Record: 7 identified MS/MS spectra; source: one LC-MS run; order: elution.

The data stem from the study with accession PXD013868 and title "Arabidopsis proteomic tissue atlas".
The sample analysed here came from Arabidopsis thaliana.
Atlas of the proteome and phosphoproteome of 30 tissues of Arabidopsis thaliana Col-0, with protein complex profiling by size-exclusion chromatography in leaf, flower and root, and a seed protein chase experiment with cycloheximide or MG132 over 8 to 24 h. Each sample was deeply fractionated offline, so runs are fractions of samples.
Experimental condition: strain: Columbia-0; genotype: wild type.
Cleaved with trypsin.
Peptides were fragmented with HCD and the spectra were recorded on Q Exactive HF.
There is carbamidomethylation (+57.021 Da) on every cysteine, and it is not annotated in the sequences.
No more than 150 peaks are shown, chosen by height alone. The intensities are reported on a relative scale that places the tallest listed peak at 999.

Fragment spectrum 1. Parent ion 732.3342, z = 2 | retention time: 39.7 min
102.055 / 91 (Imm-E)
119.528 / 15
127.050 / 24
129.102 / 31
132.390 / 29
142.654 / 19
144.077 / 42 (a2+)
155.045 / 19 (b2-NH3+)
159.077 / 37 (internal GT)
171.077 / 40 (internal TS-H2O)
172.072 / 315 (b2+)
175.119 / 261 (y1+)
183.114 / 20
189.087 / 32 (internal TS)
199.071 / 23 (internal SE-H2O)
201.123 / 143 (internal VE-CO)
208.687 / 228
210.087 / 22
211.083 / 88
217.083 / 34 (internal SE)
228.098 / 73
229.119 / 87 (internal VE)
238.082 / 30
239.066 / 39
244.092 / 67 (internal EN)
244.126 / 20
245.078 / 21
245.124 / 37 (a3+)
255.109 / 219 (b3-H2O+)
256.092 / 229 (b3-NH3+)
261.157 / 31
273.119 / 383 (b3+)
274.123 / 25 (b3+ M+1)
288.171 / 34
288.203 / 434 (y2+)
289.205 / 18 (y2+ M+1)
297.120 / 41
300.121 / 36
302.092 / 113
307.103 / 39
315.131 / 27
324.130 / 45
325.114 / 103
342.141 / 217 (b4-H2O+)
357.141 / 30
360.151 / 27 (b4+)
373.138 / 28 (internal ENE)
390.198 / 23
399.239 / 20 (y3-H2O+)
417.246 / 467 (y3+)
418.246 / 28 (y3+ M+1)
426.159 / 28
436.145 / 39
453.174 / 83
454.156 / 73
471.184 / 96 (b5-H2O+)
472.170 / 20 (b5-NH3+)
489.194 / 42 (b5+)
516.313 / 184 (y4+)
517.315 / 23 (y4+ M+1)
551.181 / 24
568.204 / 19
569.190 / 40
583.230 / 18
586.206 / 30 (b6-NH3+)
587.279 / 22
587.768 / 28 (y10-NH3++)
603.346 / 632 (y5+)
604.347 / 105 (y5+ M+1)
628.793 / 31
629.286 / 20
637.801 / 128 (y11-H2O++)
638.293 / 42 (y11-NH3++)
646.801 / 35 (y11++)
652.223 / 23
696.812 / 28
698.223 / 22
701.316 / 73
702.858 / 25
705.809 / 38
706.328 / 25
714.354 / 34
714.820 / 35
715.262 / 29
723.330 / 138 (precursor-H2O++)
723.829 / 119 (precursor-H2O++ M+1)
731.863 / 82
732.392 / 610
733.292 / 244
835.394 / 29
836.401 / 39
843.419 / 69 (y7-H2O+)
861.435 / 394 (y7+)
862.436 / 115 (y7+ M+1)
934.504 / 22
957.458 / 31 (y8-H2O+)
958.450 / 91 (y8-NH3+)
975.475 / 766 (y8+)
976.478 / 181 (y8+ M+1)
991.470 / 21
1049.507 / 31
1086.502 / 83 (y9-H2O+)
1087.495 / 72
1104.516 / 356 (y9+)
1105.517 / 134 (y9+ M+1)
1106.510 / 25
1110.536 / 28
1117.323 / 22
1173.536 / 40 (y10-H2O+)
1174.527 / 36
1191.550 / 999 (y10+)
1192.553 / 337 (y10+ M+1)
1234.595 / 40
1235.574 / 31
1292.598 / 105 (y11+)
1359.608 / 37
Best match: NGTSENEESVELR
Confidence: 99%
Close rivals: n/a

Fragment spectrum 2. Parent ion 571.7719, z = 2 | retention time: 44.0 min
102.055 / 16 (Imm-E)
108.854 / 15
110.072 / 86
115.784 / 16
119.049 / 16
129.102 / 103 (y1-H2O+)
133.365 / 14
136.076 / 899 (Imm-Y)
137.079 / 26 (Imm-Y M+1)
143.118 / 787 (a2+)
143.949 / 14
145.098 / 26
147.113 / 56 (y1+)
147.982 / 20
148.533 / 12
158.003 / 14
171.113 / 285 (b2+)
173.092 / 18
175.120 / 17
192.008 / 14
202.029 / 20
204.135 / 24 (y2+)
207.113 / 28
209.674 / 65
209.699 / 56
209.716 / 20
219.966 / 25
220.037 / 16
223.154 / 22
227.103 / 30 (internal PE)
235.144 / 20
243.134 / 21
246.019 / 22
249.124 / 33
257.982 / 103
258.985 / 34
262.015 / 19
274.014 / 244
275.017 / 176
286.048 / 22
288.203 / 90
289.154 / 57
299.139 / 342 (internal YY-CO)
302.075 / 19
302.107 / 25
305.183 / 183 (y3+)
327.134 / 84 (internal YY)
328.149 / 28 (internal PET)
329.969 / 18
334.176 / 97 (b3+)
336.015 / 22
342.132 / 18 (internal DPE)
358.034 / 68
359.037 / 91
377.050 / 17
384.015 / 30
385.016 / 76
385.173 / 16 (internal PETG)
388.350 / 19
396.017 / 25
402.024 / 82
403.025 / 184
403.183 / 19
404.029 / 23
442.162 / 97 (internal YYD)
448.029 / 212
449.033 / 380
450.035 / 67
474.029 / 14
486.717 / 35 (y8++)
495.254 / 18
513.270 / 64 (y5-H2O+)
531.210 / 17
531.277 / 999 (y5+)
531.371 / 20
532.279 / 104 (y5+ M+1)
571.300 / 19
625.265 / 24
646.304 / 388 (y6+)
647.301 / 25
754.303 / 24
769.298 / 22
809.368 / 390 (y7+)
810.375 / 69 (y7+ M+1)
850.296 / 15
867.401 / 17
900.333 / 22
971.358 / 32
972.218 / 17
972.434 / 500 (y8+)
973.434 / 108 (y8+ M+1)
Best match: AVYYDPETGK
Confidence: 99%
Close rivals: n/a

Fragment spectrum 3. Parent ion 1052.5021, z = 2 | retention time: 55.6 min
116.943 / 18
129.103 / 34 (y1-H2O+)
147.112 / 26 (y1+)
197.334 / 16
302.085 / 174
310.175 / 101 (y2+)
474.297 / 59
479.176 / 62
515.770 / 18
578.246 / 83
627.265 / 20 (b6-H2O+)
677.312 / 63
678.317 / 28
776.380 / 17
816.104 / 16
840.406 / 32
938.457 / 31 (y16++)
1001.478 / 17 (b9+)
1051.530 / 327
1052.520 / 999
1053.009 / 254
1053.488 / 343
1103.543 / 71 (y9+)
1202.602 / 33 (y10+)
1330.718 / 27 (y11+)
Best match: VETEGEEKVTNSYQSIYK
Confidence: 90%
Close rivals: n/a

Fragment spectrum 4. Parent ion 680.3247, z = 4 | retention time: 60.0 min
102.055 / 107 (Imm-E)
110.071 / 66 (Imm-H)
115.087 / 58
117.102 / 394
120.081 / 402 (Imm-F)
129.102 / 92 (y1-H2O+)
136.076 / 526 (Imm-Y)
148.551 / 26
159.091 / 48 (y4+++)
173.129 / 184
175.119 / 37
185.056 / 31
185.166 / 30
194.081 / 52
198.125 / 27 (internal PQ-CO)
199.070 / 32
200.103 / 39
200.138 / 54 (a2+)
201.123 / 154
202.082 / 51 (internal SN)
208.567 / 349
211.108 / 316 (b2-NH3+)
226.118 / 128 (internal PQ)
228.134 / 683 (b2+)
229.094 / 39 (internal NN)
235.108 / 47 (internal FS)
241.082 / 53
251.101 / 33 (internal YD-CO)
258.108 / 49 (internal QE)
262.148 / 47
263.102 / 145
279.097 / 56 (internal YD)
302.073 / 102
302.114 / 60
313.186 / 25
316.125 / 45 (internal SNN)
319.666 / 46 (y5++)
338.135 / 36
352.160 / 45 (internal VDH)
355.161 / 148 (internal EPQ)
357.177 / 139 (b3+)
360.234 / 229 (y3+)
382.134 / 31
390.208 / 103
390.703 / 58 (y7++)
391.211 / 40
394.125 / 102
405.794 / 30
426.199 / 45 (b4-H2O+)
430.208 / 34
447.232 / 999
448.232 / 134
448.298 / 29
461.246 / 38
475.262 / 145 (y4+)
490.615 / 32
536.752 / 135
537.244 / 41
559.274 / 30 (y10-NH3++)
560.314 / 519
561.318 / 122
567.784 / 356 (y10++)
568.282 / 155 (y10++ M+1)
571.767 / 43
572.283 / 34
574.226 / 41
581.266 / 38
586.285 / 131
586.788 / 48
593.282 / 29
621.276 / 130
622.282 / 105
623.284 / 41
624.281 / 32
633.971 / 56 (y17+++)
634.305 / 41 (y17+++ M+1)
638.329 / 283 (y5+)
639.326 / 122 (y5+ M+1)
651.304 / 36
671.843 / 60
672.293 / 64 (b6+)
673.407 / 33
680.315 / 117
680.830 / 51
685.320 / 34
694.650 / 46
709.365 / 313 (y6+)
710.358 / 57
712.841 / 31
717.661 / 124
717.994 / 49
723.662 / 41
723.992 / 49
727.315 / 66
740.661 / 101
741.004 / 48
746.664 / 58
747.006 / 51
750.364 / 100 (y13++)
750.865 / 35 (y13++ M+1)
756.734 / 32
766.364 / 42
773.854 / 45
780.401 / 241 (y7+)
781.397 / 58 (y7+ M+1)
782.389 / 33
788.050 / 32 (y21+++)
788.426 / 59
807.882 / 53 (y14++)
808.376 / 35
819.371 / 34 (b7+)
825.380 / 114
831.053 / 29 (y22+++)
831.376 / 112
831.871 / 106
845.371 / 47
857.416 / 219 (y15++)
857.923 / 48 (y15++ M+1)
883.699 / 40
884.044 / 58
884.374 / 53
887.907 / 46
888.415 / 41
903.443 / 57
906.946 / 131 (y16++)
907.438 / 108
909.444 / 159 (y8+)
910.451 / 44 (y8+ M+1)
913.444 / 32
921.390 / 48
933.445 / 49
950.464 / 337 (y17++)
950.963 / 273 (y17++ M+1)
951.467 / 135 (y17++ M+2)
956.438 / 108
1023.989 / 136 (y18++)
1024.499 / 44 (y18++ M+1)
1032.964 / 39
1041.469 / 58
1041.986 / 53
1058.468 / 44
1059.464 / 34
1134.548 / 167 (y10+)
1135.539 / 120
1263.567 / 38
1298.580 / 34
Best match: VQESNNFSVVDHVEPQEAAYDGRK
Confidence: 99%
Close rivals: n/a

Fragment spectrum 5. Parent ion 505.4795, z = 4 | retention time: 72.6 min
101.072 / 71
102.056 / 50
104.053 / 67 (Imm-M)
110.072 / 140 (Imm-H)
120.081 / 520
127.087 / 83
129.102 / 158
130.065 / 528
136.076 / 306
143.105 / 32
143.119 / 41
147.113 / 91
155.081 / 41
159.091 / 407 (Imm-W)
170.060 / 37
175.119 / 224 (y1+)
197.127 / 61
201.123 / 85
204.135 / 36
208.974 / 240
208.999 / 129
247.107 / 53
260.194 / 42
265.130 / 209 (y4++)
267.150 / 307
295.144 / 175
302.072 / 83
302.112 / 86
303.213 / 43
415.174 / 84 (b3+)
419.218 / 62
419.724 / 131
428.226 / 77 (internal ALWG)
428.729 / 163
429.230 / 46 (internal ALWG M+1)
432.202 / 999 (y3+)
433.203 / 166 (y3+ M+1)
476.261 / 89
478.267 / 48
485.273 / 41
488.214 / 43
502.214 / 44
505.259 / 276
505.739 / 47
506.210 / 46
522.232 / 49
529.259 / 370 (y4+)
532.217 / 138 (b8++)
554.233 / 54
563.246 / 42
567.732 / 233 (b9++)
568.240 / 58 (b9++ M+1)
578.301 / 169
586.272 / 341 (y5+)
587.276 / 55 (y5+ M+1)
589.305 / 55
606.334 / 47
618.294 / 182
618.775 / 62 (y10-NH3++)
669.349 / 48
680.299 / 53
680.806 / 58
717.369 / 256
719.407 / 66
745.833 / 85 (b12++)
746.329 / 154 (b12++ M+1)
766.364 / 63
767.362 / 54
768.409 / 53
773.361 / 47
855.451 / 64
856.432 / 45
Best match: MPWHDVHCALWGPPCR
Confidence: 90%
Close rivals: n/a

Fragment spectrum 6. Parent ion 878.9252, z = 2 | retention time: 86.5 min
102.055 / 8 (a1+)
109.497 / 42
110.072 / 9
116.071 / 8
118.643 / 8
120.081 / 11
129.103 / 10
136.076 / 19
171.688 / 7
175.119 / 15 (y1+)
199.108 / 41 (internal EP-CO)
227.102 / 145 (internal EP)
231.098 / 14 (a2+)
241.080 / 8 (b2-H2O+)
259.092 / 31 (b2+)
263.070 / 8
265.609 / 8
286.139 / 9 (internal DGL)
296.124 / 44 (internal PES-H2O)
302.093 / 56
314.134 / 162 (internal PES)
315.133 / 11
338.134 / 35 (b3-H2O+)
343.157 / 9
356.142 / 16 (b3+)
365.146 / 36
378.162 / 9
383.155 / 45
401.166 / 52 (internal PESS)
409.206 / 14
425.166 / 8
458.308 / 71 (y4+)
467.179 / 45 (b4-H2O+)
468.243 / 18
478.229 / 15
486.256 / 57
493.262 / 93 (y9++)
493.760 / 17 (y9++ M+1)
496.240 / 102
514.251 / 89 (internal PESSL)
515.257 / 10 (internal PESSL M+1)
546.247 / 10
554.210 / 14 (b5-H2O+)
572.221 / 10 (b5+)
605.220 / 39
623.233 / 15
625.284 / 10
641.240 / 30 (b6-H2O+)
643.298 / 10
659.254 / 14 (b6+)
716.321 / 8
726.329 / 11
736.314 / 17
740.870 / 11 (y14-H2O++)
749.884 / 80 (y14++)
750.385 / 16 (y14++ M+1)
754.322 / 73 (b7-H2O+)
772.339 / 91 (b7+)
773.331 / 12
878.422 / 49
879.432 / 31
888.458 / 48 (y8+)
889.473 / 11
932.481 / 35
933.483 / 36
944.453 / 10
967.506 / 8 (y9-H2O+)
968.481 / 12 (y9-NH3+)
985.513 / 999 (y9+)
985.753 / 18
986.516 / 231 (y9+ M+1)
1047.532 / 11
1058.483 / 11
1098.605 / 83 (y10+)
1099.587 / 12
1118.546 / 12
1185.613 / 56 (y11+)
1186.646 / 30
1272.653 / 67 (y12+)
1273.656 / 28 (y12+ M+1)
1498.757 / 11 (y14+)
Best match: EEPESSLPPSMDGLLR
Confidence: 99%
Close rivals: n/a

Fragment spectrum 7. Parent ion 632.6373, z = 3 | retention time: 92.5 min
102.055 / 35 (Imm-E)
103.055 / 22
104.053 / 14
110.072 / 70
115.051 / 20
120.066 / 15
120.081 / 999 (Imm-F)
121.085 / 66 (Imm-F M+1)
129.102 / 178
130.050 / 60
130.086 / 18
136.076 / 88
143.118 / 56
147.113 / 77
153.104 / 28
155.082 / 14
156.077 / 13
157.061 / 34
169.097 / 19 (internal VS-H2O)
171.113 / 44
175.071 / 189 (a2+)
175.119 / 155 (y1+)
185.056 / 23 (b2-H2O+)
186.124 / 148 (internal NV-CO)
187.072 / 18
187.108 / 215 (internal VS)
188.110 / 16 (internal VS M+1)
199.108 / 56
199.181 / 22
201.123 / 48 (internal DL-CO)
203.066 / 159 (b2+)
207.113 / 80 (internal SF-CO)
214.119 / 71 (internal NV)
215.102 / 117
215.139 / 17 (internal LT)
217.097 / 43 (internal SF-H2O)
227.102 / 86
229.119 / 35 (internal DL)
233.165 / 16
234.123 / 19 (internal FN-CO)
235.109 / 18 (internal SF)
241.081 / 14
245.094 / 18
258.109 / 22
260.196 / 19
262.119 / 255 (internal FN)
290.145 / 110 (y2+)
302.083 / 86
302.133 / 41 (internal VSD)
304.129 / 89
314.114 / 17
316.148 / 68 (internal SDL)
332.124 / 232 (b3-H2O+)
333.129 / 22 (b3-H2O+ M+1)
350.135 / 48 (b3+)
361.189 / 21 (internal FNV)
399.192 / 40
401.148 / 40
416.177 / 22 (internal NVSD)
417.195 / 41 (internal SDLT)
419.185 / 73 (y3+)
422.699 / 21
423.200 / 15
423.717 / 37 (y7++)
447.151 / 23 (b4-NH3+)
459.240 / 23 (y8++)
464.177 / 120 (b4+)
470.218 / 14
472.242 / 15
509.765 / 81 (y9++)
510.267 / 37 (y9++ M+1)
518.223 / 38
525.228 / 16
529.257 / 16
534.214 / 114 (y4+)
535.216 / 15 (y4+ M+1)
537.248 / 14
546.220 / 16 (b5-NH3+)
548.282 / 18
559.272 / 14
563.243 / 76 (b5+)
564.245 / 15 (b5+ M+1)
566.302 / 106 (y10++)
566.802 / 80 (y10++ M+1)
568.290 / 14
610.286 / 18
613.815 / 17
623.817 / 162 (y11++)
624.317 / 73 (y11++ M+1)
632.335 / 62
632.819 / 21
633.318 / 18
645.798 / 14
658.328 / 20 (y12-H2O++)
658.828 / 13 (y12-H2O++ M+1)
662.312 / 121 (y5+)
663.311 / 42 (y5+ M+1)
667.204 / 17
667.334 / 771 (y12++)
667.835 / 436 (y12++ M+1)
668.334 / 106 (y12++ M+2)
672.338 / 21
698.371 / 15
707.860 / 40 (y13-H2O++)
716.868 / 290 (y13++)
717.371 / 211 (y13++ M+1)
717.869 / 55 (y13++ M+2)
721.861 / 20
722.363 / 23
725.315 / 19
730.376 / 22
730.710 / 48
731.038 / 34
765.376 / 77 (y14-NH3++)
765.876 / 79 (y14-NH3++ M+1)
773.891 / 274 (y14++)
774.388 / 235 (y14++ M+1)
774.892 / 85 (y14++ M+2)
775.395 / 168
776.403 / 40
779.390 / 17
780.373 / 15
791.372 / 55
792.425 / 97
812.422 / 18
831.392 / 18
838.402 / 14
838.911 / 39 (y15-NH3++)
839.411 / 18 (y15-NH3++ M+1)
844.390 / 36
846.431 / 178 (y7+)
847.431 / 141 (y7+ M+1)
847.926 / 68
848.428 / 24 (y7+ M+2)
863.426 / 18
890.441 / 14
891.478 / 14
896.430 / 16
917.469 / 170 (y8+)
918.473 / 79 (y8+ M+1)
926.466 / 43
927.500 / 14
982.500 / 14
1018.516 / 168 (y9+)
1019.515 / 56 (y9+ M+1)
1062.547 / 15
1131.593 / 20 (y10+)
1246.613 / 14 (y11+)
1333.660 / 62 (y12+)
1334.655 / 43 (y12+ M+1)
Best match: DSFNVSDLTAALKDEDR
Confidence: 99%
Close rivals: n/a